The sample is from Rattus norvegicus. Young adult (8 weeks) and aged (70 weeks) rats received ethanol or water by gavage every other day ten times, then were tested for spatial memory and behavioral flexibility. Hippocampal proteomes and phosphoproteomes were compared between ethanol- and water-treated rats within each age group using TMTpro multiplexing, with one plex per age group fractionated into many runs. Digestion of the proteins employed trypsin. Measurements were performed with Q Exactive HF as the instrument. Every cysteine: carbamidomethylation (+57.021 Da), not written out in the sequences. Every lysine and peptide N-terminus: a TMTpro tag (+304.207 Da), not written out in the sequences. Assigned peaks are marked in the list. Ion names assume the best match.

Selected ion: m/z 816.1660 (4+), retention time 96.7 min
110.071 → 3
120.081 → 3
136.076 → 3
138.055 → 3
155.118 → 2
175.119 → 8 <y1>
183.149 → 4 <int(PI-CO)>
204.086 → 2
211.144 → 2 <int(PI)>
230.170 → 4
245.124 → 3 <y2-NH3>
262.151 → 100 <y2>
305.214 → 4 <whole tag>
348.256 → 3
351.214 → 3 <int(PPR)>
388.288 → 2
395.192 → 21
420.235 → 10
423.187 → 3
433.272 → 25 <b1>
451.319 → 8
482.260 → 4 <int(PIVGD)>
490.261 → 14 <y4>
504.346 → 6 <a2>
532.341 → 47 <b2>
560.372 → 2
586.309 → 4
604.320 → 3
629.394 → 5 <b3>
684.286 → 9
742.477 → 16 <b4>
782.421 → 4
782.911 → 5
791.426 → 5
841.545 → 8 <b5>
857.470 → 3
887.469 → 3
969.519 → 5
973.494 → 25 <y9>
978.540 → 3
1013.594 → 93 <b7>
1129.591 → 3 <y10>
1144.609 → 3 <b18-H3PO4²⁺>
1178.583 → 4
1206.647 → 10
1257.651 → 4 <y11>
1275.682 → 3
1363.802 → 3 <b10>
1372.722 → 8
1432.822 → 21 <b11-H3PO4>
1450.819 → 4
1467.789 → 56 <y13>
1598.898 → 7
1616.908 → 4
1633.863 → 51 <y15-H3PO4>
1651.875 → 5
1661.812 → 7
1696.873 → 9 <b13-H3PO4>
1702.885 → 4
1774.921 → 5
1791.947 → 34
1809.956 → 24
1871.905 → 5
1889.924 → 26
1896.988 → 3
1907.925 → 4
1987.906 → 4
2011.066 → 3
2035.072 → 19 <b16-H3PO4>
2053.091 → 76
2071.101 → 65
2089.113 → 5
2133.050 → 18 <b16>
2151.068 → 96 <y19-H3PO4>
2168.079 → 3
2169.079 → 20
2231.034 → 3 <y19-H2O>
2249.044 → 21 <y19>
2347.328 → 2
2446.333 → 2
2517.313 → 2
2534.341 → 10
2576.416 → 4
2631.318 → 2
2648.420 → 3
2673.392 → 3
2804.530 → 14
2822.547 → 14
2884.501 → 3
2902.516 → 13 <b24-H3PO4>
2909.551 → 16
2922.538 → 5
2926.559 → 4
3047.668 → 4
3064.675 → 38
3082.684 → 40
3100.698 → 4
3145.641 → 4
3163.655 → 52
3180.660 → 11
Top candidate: QVPIVGDPPRS(+79.97)PS(+79.97)PLQRPASLDLDSR [99%]
Modifications: phosphorylation on S11 and phosphorylation on S13
Elemental formula: C129[13C]7H228N38[15N]2O48P2
Calculated mass: 3260.6280 Da
Precursor mass error: +2.1 ppm
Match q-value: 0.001
From protein: Unconventional myosin-IXb (Myo9b, Q63358)
Taxon: Rattus norvegicus
Residues the ladder does not order: G6-D7, P8-R10, S11-S13, P14-L15, P18-D22, L23-D24